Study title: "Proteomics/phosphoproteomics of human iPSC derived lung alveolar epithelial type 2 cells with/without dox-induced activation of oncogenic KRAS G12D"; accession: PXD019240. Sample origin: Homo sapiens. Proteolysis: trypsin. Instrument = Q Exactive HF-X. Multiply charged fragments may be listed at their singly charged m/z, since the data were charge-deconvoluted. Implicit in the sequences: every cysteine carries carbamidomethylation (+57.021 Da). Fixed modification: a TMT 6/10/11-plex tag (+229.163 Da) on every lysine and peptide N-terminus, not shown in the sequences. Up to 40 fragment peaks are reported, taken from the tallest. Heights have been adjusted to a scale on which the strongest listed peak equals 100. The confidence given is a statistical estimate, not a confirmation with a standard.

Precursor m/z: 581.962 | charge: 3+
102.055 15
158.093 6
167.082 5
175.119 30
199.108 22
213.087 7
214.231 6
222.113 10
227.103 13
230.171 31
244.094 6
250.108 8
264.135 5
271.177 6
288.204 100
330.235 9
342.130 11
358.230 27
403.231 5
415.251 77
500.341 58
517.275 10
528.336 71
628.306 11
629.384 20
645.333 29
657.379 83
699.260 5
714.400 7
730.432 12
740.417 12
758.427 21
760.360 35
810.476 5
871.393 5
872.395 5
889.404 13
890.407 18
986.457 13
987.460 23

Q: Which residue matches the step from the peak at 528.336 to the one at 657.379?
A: Between the peaks lies a gap of 129.043, matching glutamate (E), for which the residue mass is 129.043.

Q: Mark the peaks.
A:
* 288.204 = y2
* 657.379 = b4
* 415.251 = b2
* 528.336 = b3
* 500.341 = a3
* 760.360 = y6
* 230.171 = cleaved tag
* 175.119 = y1
* 645.333 = y5
* 358.230 = b1
* 199.108 = internal TP
* 758.427 = b5
* 629.384 = a4
* 102.055 = immonium E
* 227.103 = internal PE
* 986.457 = y8
* 889.404 = y7
* 730.432 = a5
* 740.417 = b5-H2O
* 628.306 = y5-NH3
* 342.130 = internal PED
* 517.275 = y4
* 330.235 = a1
* 158.093 = y1-NH3
* 244.094 = internal DQ
* 271.177 = y2-NH3
* 403.231 = y3
* 699.260 = internal PEDQND
* 872.395 = y7-H2O iso1
* 871.393 = y7-H2O

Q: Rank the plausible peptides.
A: QGIETPEDQNDLR, 99%

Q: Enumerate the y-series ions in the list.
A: y1, y2, y3, y4, y5, y6, y7 and y8.

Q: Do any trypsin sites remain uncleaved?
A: None present.

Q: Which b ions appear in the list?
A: b1, b2, b3, b4 and b5.

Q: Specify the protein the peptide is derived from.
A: Splicing factor 1 (SF1, Q15637), residues 228 to 240.